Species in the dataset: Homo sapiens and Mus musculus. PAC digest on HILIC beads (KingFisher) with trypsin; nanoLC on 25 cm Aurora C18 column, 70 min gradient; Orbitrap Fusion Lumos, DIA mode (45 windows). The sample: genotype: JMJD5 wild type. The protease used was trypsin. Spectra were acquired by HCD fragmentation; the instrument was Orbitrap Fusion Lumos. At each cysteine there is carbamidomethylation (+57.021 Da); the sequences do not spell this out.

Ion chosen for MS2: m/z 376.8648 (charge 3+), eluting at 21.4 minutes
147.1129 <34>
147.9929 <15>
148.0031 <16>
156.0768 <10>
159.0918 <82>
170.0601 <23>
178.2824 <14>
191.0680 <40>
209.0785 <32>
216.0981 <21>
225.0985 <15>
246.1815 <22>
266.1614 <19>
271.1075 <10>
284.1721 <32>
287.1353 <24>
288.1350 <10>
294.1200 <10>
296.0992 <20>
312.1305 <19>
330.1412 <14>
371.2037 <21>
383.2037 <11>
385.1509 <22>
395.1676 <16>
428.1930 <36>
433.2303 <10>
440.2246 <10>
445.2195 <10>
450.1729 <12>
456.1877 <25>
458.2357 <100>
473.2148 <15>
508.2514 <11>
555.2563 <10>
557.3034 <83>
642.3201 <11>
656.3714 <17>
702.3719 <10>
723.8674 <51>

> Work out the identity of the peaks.
147.1129 y1, 284.1721 y2, 371.2037 y3, 458.2357 y4, 557.3034 y5, 656.3714 y6, 288.1350 b2, 473.2148 b5, 266.1614 y2-H2O, 440.2246 y4-H2O, 445.2195 a5, 216.0981 int. TGG, 225.0985 int. SH, 287.1353 int. TGGA, 294.1200 int. SSH-H2O, 312.1305 int. SSH, 159.0918 imm(W)

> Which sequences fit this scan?
WTGGAVVSSHK, 0.99

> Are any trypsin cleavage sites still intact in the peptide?
Zero.

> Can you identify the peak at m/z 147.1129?
The annotation at m/z 147.1129 is y1, which stands for the last residue (K), charge 1+.